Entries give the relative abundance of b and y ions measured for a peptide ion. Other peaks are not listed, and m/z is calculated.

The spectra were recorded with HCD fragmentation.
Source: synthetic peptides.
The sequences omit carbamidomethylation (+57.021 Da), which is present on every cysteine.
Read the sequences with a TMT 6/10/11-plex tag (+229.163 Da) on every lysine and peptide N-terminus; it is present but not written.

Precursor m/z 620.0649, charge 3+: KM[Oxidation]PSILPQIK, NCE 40
• (294.218,7) [b1(2+)]
• (357.739,15) [y4(2+)]
• (367.735,5) [b2(2+)]
• (376.276,40) [y1]
• (414.281,9) [y5(2+)]
• (459.778,24) [b4(2+)]
• (470.823,25) [y6(2+)]
• (489.360,38) [y2]
• (514.339,1) [y7(2+)]
• (516.320,15) [b5(2+)]
• (572.862,8) [b6(2+)]
• (587.428,13) [b1]
• (617.418,19) [y3]
• (714.471,100) [y4]
• (734.464,2) [b2]
• (827.555,14) [y5]
• (918.548,2) [b4]
• (940.639,7) [y6]
• (1027.671,1) [y7]
• (1031.632,3) [b5]
• (1124.724,5) [y8]
• (1144.716,2) [b6]

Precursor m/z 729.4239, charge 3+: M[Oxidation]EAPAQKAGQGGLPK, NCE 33
• (376.276,6) [y1]
• (377.206,13) [b1]
• (473.328,100) [y2]
• (506.248,16) [b2]
• (577.285,19) [b3]
• (586.413,5) [y3]
• (615.849,14) [b7(2+)]
• (643.434,8) [y4]
• (651.368,17) [b8(2+)]
• (657.419,14) [y9(2+)]
• (679.879,8) [b9(2+)]
• (700.456,27) [y5]
• (721.448,9) [y10(2+)]
• (743.908,13) [b10(2+)]
• (745.375,3) [b5]
• (756.967,3) [y11(2+)]
• (772.419,4) [b11(2+)]
• (800.930,8) [b12(2+)]
• (805.493,46) [y12(2+)]
• (828.514,3) [y6]
• (841.012,24) [y13(2+)]
• (857.472,16) [b13(2+)]
• (873.434,2) [b6]
• (885.536,14) [y7]
• (905.533,15) [y14(2+)]
• (956.573,10) [y8]

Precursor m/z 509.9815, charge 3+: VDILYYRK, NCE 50
• (329.239,10) [b1]
• (376.276,17) [y1]
• (444.266,100) [b2]
• (542.839,1) [y6(2+)]
• (557.350,26) [b3]
• (670.434,11) [b4]
• (833.497,2) [b5]
• (1199.699,1) [y7]

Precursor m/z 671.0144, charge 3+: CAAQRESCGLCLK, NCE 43
• (376.276,100) [y1]
• (390.201,60) [b1]
• (408.721,10) [b5(2+)]
• (461.238,56) [b2]
• (489.360,44) [y2]
• (516.758,3) [b7(2+)]
• (532.275,66) [b3]
• (596.774,4) [b8(2+)]
• (625.284,18) [b9(2+)]
• (649.390,49) [y3]
• (660.334,32) [b4]
• (681.826,11) [b10(2+)]
• (761.842,13) [b11(2+)]
• (762.474,6) [y4]
• (811.421,5) [y12(2+)]
• (819.496,16) [y5]
• (979.527,9) [y6]
• (1066.559,5) [y7]
• (1195.601,5) [y8]

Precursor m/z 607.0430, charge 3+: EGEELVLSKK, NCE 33
• (359.213,59) [b1]
• (367.270,13) [y2(2+)]
• (376.276,60) [y1]
• (410.786,58) [y3(2+)]
• (416.234,13) [b2]
• (467.328,77) [y4(2+)]
• (516.863,39) [y5(2+)]
• (545.277,41) [b3]
• (573.405,85) [y6(2+)]
• (637.926,60) [y7(2+)]
• (674.319,66) [b4]
• (722.427,43) [b9(2+)]
• (730.958,100) [y9(2+)]
• (733.534,18) [y2]
• (787.404,59) [b5]
• (820.566,51) [y3]
• (886.472,39) [b6]
• (933.650,24) [y4]
• (999.556,16) [b7]

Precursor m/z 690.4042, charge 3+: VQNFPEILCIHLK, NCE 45
• (313.713,13) [y3(2+)]
• (329.239,31) [b1]
• (376.276,79) [y1]
• (450.270,1) [y5(2+)]
• (457.297,41) [b2]
• (489.360,75) [y2]
• (571.340,100) [b3]
• (626.419,36) [y3]
• (718.409,72) [b4]
• (739.503,6) [y4]
• (815.461,4) [b5]
• (899.533,6) [y5]
• (944.504,58) [b6]
• (1012.617,3) [y6]
• (1057.588,12) [b7]
• (1170.672,3) [b8]
• (1330.703,1) [b9]

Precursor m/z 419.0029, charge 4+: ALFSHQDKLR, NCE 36
• (175.119,45) [y1]
• (288.203,6) [y2]
• (301.207,63) [b1]
• (323.234,31) [y3(2+)]
• (342.540,20) [y6(3+)]
• (371.551,5) [y7(3+)]
• (380.748,23) [y4(2+)]
• (393.229,2) [b5(2+)]
• (414.291,100) [b2]
• (444.777,59) [y5(2+)]
• (457.258,2) [b6(2+)]
• (462.603,3) [b8(3+)]
• (500.298,4) [b9(3+)]
• (513.306,39) [y6(2+)]
• (514.772,5) [b7(2+)]
• (556.822,34) [y7(2+)]
• (561.360,48) [b3]
• (645.461,3) [y3]
• (648.392,38) [b4]
• (686.899,4) [y9(2+)]
• (760.488,2) [y4]
• (785.451,2) [b5]
• (888.546,4) [y5]

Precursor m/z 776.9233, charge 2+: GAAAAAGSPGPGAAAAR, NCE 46
• (175.119,81) [y1]
• (246.156,11) [y2]
• (287.192,60) [b1]
• (317.193,10) [y3]
• (358.229,88) [b2]
• (388.230,12) [y4]
• (429.266,99) [b3]
• (459.267,7) [y5]
• (500.303,100) [b4]
• (516.289,5) [y6]
• (571.340,86) [b5]
• (613.342,16) [y7]
• (642.377,41) [b6]
• (670.363,9) [y8]
• (699.399,48) [b7]
• (767.416,41) [y9]
• (786.431,42) [b8]
• (854.448,7) [y10]
• (883.484,1) [b9]
• (911.469,15) [y11]
• (940.505,13) [b10]
• (982.506,14) [y12]
• (1053.544,12) [y13]
• (1094.579,2) [b12]
• (1124.581,9) [y14]
• (1195.618,7) [y15]
• (1266.655,3) [y16]

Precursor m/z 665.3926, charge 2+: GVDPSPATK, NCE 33
• (376.276,8) [y1]
• (386.260,7) [b2]
• (477.323,4) [y2]
• (501.287,100) [b3]
• (645.413,11) [y4]
• (685.372,4) [b5]
• (732.445,4) [y5]
• (829.498,75) [y6]
• (853.462,3) [b7]
• (944.525,6) [y7]

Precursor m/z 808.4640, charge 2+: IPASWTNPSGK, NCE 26
• (343.254,100) [b1]
• (376.276,3) [y1]
• (433.297,4) [y2]
• (440.307,1) [b2]
• (511.344,4) [b3]
• (520.329,2) [y3]
• (598.376,5) [b4]
• (617.382,28) [y4]
• (637.341,33) [y10(2+)]
• (731.425,10) [y5]
• (784.456,5) [b5]
• (832.473,10) [y6]
• (885.503,4) [b6]
• (999.546,8) [b7]
• (1018.552,5) [y7]
• (1105.584,5) [y8]
• (1176.621,2) [y9]
• (1183.631,1) [b9]
• (1273.674,70) [y10]

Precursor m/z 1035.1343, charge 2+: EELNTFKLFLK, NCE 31
• (359.213,27) [b1]
• (376.276,100) [y1]
• (488.255,34) [b2]
• (489.360,39) [y2]
• (601.339,29) [b3]
• (636.428,49) [y3]
• (660.882,11) [b7(2+)]
• (715.382,17) [b4]
• (749.512,32) [y4]
• (790.958,40) [b9(2+)]
• (791.510,36) [y9(2+)]
• (816.430,15) [b5]
• (847.500,50) [b10(2+)]
• (856.032,38) [y10(2+)]
• (963.498,22) [b6]
• (1106.770,17) [y5]
• (1253.839,12) [y6]
• (1320.756,33) [b7]
• (1354.886,14) [y7]
• (1433.840,25) [b8]
• (1468.929,21) [y8]
• (1580.909,22) [b9]
• (1693.993,22) [b10]

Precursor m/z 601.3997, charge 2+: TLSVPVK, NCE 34
• (331.218,20) [b1]
• (376.276,24) [y1]
• (444.302,16) [b2]
• (475.344,3) [y2]
• (531.334,34) [b3]
• (572.397,100) [y3]
• (630.402,50) [b4]
• (671.465,11) [y4]
• (727.455,2) [b5]
• (758.497,18) [y5]
• (826.524,6) [b6]
• (871.581,14) [y6]

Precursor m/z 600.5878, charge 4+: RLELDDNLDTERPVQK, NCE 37
• (193.639,2) [b1(2+)]
• (250.181,1) [b2(2+)]
• (314.703,11) [b3(2+)]
• (371.245,2) [b4(2+)]
• (376.276,5) [y1]
• (386.271,2) [b1]
• (428.782,61) [y5(2+)]
• (486.272,44) [b6(2+)]
• (493.303,4) [y6(2+)]
• (504.334,1) [y2]
• (543.293,22) [b7(2+)]
• (543.827,47) [y7(2+)]
• (567.299,3) [b12(3+)]
• (591.318,2) [y13(3+)]
• (599.835,9) [b8(2+)]
• (601.341,100) [y8(2+)]
• (628.398,2) [b3]
• (657.349,42) [b9(2+)]
• (700.456,4) [y4]
• (707.872,8) [b10(2+)]
• (714.904,18) [y10(2+)]
• (772.394,29) [b11(2+)]
• (829.931,4) [y12(2+)]
• (856.557,7) [y5]
• (886.473,2) [y13(2+)]
• (971.536,4) [b6]
• (1012.534,1) [b15(2+)]
• (1085.579,4) [b7]
• (1313.690,2) [b9]